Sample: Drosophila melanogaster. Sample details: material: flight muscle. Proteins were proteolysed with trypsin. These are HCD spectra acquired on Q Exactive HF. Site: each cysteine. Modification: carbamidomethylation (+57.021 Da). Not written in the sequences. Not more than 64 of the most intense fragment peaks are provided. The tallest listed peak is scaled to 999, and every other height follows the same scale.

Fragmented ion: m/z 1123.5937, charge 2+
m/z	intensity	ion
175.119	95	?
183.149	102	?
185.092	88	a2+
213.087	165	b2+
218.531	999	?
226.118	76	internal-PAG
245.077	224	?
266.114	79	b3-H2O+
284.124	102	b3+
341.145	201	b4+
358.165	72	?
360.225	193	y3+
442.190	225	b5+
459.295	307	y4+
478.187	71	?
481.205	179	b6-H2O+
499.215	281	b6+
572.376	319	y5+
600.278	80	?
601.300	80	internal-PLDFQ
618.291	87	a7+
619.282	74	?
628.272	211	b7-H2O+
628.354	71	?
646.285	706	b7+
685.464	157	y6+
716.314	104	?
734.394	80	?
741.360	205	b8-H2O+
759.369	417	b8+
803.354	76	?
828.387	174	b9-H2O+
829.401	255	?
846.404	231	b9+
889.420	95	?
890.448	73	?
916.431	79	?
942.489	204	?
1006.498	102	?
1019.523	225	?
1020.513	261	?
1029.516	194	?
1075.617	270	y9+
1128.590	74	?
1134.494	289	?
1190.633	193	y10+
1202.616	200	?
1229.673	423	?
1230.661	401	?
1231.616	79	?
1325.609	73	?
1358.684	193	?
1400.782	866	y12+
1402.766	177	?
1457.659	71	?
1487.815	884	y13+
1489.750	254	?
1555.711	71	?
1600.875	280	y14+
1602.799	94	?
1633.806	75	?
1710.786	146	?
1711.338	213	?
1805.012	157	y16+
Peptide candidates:
1. DPAGTGFISPLDFQDIIVNVK	secure
Modified residues: none
Chemical formula: C103H160N24O32
Explained intensity: 53%
Cleavages seen: 14 of 20
Neutral mass: 2245.173 Da